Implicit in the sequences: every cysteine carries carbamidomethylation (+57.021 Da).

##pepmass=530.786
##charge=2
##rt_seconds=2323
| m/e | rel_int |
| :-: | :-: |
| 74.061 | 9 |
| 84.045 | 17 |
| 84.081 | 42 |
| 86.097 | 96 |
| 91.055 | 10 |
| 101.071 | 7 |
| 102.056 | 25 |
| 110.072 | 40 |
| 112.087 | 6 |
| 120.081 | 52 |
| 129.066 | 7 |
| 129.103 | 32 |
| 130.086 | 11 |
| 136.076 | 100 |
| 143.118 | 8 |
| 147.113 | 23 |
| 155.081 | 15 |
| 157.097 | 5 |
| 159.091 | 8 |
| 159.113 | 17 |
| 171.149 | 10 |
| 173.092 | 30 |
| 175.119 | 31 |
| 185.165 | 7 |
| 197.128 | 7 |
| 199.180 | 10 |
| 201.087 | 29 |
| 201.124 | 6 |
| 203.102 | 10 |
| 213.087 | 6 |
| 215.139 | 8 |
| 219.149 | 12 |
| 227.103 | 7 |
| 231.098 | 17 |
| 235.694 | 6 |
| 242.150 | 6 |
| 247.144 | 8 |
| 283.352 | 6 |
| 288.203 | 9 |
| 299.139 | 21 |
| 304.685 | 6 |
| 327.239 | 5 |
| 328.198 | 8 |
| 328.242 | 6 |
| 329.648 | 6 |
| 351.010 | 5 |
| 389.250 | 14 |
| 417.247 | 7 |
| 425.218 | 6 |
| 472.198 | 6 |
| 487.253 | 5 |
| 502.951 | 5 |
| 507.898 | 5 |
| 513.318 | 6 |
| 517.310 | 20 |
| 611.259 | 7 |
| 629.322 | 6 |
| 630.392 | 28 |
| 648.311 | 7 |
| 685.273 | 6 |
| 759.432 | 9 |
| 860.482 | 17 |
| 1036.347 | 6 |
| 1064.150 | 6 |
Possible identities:
1. AETELQTLR (99%)
Mods: none
Elemental formula: C44H77N13O17
Calculated monoisotopic mass: 1059.5560 Da
Matched intensity: 36%
Annotation: 74.061 imm. T, 84.045 imm. E-18, 86.097 imm. L/I, 101.071 imm. Q, 102.056 imm. E, 112.087 imm. R-17, 173.092 a2, 175.119 y1, 201.087 b2, 288.203 y2, 389.250 y3, 517.310 y4, 630.392 y5, 759.432 y6, 860.482 y7

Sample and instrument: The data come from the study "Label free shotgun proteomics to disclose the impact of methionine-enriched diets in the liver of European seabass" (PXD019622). Species: Dicentrarchus labrax. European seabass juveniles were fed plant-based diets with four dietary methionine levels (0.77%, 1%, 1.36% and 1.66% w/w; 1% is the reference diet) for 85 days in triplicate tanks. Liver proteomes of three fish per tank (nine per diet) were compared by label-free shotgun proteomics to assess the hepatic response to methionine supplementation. Digested with trypsin. Instrument for these spectra: Q Exactive.